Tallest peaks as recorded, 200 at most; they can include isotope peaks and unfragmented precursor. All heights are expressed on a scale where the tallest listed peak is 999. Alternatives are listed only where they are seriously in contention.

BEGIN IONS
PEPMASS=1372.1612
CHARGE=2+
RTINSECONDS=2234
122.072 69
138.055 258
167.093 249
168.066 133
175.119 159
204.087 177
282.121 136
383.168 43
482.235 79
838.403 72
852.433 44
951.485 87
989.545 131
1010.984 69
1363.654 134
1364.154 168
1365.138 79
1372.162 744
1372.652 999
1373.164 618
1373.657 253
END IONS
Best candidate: [+57.0215]-HSTVLENLPQEADRDEYQLLC[+57.0215]R
Confidence: 25%
Other candidates: H[+57.0215]STVLENLPQEADRDEYQLLC[+57.0215]R [15%]; anything else [60%]
The doubt is over which residue is modified.
Annotation for the first candidate: y1 (175.119), y6 (852.433), b2 (282.121), b3 (383.168), b4 (482.235), b7 (838.403), b8 (951.485), a1 (167.093), precursor-NH3²⁺ (1363.654), precursor²⁺ (1372.162), precursor-NH3²⁺ 13C (1364.154), precursor²⁺ 13C (1372.652), precursor²⁺ 13C2 (1373.164), precursor²⁺ 13C3 (1373.657)

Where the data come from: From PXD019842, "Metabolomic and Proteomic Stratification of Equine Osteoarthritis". The origin of the sample is Equus caballus. Sample conditions: material: synovial fluid; extract: native (no depletion). Digestion was done with trypsin. Instrument used: Q Exactive.